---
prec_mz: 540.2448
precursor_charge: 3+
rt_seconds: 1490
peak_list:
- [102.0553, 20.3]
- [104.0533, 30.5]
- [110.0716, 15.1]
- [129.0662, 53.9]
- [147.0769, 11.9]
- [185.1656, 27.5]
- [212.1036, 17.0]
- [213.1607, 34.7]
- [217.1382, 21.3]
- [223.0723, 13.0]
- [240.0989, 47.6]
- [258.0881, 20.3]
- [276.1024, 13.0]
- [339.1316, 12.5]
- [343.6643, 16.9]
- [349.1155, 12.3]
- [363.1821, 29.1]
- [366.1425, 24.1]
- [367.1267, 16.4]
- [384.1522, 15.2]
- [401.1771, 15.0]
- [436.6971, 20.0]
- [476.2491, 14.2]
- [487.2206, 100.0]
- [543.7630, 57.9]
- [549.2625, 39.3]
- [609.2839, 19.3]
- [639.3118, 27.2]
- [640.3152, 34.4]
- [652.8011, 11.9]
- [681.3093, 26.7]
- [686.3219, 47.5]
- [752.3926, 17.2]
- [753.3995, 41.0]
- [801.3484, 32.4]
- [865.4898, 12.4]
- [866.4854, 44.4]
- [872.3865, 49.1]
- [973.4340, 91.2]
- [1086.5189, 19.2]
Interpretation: EQGSMITADHWGMR
Reliability: very strong
Chemical formula: C67H103N21O22S2 | Precursor error: +6.0 ppm | Matched intensity: 61% | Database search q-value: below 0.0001 | Protein match: Small ribosomal subunit protein bS6 (rpsF, Q72DH3) | Location: 33-46 | Observed mass: 1617.713 Da | Residues the ladder does not order: E1-Q2, G12-R14
Fragment annotation: 363.1821 is y3; 549.2625 is y4; 686.3219 is y5; 343.6643 is y5^2; 801.3484 is y6; 401.1771 is y6^2; 872.3865 is y7; 436.6971 is y7^2; 973.4340 is y8; 487.2206 is y8^2; 1086.5189 is y9; 543.7630 is y9^2; 609.2839 is y10^2; 652.8011 is y11^2; 681.3093 is y12^2; 240.0989 is b2-H2O; 384.1522 is b4-H2O; 102.0553 is a1; 276.1024 is internal-GSM; 104.0533 is Imm-M; 110.0716 is Imm-H

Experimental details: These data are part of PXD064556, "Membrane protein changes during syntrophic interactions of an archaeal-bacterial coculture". Species listed for the study: Nitratidesulfovibrio vulgaris str. Hildenborough and Methanococcus maripaludis S2. Experimental condition: material: whole cells; medium: CCMA medium, anaerobic, 37 °C; time: stationary phase. Proteins were proteolysed with trypsin. Fragmentation was carried out by HCD, with Orbitrap Exploris 480 as the instrument.